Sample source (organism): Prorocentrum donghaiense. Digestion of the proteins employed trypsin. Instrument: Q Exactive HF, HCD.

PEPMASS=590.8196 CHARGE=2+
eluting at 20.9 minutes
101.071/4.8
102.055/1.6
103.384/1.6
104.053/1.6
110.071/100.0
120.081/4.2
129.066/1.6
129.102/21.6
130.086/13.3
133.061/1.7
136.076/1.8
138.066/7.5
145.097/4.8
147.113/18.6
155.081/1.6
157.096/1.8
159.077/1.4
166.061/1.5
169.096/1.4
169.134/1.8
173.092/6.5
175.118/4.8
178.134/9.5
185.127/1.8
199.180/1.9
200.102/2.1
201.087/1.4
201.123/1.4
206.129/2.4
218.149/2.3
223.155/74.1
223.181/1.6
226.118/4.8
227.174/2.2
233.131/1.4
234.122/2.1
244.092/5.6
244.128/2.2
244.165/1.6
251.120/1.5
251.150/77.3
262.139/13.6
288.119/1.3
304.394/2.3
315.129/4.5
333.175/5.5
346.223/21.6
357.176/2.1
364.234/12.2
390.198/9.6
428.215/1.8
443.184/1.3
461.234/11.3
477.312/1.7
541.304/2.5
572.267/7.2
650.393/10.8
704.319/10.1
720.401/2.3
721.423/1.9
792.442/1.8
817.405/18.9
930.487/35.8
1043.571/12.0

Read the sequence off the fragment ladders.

The uncharged mass of the precursor at m/z 590.8196 (2+) is 1179.625 Da.

The y series is read from the C-terminus and starts from water plus a proton (19.018):
y1 147.113: +128.095 = K
y2 262.139: +115.026 = D
y3 333.175: +71.036 = A
y4 390.198: +57.023 = G
y5 461.234: +71.036 = A
y7 704.319: +243.085 = a gap (could be D + Q, or E + N, or G + W, in either order)
y8 817.405: +113.086 = L/I
y9 930.487: +113.082 = L/I
y10 1043.571: +113.084 = L/I
Gap from the last y ion to MH+: 137.06 = H

b ladder as read from the N-terminus, with a proton (1.007) as the base:
b2 251.150: +250.143 = a gap (could be H + L/I, in either order)
b3 364.234: +113.084 = L/I
b4 477.312: +113.078 = L/I
b6 720.401: +243.089 = a gap (could be D + Q, or E + N, or G + W, in either order)

What the steps support is HLLL<gap 243.089>AGADK; they leave the rest open. Read L as L or I.

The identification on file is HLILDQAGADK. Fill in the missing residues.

243.089 = DQ (calculated 243.086)
Calculated mass 1179.625 Da; observed 1179.625 Da.

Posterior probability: 99%
Interpreted peaks: 101.071 -> immonium Q, 110.071 -> immonium H, 129.066 -> internal AG, 129.102 -> y1-H2O+, 130.086 -> y1-NH3+, 147.113 -> y1+, 199.180 -> internal LI-CO, 200.102 -> internal QA, 223.155 -> a2+, 227.174 -> internal LI, 244.092 -> internal DQ, 244.128 -> y2-H2O+, 251.150 -> b2+, 262.139 -> y2+, 315.129 -> internal DQA, 333.175 -> y3+, 346.223 -> b3-H2O+, 357.176 -> internal LDQ, 364.234 -> b3+, 390.198 -> y4+, 428.215 -> internal LDQA, 461.234 -> y5+, 477.312 -> b4+, 572.267 -> y6-NH3+, 704.319 -> y7+, 720.401 -> b6+, 817.405 -> y8+, 930.487 -> y9+, 1043.571 -> y10+